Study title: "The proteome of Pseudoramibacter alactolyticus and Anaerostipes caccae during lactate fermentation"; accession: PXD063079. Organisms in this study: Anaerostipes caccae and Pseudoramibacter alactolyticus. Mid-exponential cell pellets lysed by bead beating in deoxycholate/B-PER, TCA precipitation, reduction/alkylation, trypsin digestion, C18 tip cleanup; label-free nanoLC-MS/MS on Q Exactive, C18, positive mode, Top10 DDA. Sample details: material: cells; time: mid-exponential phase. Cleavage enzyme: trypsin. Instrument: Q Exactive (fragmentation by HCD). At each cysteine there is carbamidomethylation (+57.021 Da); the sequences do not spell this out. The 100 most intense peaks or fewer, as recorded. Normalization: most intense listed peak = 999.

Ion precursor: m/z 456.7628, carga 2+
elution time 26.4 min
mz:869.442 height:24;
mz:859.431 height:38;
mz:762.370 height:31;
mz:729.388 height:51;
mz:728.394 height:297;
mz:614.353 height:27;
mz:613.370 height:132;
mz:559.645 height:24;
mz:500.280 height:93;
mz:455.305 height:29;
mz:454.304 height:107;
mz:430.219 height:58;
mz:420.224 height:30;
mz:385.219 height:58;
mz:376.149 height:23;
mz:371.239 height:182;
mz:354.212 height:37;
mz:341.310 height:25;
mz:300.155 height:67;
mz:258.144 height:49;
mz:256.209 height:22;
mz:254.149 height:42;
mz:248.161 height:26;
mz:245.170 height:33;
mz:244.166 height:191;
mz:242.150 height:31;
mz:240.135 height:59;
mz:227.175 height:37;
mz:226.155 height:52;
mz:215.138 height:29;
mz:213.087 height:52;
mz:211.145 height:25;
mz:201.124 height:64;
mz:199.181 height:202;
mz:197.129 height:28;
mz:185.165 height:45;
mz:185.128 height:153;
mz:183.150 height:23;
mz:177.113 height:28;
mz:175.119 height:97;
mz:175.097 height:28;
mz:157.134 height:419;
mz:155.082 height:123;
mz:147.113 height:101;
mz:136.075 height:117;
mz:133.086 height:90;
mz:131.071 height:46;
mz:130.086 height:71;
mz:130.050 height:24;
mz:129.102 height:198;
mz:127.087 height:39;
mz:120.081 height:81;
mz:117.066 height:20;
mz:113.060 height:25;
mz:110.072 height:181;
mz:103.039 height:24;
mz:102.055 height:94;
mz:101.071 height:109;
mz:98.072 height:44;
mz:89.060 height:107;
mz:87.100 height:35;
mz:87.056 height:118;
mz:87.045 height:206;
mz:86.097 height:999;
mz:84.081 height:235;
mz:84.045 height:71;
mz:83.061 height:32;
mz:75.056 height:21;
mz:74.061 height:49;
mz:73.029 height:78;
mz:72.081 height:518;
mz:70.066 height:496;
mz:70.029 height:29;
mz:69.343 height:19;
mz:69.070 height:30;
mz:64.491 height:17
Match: ALDLEPVR - very strong, 98%
PTMs: none | Calculated monoisotopic mass: 911.5076 Da | Error: +3.7 ppm | From protein: Lactoylglutathione lyase (ANACAC_01158, B0MC67) | Position in protein: 24-31 | Protein's organism: Anaerostipes caccae | Neutral mass: 911.511 Da
Explained peaks: 70.066 is imm P, 72.081 is imm V, 84.045 is imm E-H2O, 86.097 is imm L/I, 87.100 is imm L/I M+1, 102.055 is imm E, 157.134 is a2, 175.119 is y1, 185.128 is b2, 197.129 is int. PV, 300.155 is b3, 354.212 is y3-NH3, 371.239 is y3, 500.280 is y4, 613.370 is y5, 728.394 is y6